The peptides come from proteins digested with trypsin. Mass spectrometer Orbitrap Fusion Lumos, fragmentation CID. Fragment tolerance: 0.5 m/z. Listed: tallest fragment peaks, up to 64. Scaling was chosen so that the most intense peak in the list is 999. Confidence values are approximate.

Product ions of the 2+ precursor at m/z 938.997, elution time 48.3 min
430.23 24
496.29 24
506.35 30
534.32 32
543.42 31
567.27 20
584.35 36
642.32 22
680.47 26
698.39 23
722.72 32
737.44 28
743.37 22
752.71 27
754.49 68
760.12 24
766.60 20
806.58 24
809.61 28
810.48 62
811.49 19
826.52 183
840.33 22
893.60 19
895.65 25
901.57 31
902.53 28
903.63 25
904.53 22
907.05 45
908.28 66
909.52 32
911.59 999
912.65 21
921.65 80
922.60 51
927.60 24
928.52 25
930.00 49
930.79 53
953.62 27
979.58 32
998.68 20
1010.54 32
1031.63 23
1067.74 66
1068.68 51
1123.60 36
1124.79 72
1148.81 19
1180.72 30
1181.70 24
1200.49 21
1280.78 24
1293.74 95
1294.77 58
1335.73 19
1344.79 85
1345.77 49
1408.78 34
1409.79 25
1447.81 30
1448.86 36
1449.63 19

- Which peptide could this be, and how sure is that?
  {"VGAQIDGIGSAVEHIGTPR": 0.99}

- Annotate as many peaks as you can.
  430.23: y4, 543.42: y5, 680.47: y6, 809.61: y7, 979.58: y9, 1123.60: y11, 1293.74: y13, 1408.78: y14, 584.35: b6, 754.49: b8, 811.49: b9, 1447.81: b15, 567.27: b6-NH3, 737.44: b8-NH3, 1180.72: b13-NH3, 930.00: parent-H2O++, 1181.70: b13-NH3 13C, 1294.77: y13 13C, 1409.79: y14 13C

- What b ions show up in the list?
  b6, b8, b9 and b15.

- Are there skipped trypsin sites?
  None were missed.